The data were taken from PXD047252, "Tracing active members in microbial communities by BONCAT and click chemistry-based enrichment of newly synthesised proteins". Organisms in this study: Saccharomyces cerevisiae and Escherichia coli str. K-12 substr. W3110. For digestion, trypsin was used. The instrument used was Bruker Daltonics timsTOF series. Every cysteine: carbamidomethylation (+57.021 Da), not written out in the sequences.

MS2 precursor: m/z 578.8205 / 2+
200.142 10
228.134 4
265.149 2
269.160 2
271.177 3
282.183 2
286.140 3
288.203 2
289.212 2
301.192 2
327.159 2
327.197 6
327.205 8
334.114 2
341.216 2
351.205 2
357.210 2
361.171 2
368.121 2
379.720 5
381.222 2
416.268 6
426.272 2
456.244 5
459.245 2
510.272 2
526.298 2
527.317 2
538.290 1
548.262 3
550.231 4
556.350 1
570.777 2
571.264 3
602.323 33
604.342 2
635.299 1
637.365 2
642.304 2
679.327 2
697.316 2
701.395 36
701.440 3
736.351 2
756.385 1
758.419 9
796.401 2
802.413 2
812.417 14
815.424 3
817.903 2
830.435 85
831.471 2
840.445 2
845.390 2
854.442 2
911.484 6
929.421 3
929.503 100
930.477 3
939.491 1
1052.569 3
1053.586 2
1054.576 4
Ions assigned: 200.142: a2, 228.134: b2, 271.177: y2-NH3, 286.140: internal-EVG, 288.203: y2, 327.205: b3, 351.205: y6^2, 416.268: y3, 456.244: b4, 538.290: b5-NH3, 602.323: y5, 701.395: y6, 812.417: y7-H2O, 830.435: y7, 911.484: y8-H2O, 929.503: y8
Match: NIVEVGEQIR (confidence 99%)
Mods: none
Calculated mass: 1155.6248 Da
Backbone bonds with an ion: 6 of 9
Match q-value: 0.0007
Taxon: Escherichia coli
Specificity: one end was not made by the enzyme